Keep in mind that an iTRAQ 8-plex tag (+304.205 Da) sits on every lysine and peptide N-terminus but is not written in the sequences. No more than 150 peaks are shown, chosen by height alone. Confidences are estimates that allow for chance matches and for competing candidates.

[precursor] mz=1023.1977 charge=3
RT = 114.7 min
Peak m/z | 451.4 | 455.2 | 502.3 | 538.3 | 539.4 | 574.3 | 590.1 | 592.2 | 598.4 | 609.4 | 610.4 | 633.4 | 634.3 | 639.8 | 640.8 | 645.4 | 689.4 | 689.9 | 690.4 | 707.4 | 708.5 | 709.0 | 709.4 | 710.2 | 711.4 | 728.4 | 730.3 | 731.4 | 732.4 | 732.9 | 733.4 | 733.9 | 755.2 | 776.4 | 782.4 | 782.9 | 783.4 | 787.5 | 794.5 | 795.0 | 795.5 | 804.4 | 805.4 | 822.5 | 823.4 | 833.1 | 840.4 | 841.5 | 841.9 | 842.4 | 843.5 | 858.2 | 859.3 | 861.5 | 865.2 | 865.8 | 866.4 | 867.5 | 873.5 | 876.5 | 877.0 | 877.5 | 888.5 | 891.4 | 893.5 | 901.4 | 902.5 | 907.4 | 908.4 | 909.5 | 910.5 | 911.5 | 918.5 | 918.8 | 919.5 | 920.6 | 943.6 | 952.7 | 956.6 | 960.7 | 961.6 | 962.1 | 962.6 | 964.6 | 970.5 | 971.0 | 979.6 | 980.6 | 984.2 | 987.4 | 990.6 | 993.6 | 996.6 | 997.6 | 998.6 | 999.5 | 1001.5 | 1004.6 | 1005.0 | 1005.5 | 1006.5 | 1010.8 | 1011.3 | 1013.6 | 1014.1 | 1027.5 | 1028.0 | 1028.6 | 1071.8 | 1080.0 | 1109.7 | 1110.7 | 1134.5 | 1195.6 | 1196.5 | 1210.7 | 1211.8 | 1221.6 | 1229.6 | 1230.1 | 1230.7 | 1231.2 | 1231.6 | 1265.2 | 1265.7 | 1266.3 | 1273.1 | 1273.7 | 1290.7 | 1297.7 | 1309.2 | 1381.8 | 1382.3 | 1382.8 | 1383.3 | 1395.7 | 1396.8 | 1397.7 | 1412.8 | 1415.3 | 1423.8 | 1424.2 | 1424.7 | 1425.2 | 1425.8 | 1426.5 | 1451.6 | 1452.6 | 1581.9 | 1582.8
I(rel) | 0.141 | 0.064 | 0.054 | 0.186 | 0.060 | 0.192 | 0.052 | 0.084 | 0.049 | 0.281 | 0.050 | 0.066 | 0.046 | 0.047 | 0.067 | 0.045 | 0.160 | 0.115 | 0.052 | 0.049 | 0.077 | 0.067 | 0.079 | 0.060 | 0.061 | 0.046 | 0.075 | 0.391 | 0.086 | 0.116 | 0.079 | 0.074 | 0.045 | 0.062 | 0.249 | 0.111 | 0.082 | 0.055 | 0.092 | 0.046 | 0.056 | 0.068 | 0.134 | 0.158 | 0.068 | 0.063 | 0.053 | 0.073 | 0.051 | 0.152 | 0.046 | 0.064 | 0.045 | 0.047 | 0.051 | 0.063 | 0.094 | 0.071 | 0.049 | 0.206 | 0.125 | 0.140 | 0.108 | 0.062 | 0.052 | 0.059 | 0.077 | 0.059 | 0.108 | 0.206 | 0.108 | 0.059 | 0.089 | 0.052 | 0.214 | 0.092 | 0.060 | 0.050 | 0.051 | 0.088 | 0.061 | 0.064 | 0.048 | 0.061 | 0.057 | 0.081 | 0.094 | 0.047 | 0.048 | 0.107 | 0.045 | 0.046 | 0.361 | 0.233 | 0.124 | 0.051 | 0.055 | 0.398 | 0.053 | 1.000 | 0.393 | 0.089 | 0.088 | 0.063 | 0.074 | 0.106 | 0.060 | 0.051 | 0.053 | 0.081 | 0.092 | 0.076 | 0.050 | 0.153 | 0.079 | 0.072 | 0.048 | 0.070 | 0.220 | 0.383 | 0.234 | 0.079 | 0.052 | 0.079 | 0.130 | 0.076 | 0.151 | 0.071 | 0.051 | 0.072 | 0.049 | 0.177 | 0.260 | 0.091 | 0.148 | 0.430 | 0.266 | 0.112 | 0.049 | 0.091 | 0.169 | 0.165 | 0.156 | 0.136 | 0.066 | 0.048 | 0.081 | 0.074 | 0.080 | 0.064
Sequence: MSGDLSSN[Deamidated]VTVSVTSSTISSNVASK
Match probability: 0.85
Close rivals: other (0.15)
Mods: deamidation on N8; Theoretical neutral mass: 3066.5852 Da; Mass error: -4.5 ppm; Matched intensity: 23%; Bond coverage: 11 of 24; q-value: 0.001; Observed mass: 3066.571 Da
Ions assigned:
- y1, 451.4
- y2, 538.3
- y2 M+1, 539.4
- y3, 609.4
- y3 M+1, 610.4
- y4, 708.5
- b13-H2O++, 782.9
- y5-H2O, 804.4
- y5, 822.5
- y5 M+1, 823.4
- b14++, 842.4
- b15-H2O++ or y15-H2O++, 877.0
- y6, 909.5
- y6 M+1, 910.5
- b17-H2O++, 971.0
- y7-NH3, 979.6
- y7-NH3 M+1, 980.6
- y7, 996.6
- y7 M+1, 997.6
- b18-H2O++, 1027.5
- b19++, 1080.0
- y8, 1109.7
- y8 M+1, 1110.7
- y9, 1210.7
- y9 M+1, 1211.8
- b22++, 1230.1
- b23++, 1265.7
- y23++, 1273.1

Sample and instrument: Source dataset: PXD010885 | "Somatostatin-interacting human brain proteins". Sample from Homo sapiens. Conditions of this sample: material: brain frontal lobe extract; clinical group: non-dementia postmortem; extract: streptavidin affinity capture eluate with biotinylated somatostatin peptide baits; mixed baits: SST28, SST14, SST14Δ7–10 control. Peptides were produced with trypsin as the protease. Mass spectrometer Orbitrap Fusion ETD, fragmentation CID. Fragment masses are of low resolution, good to about 0.5 m/z.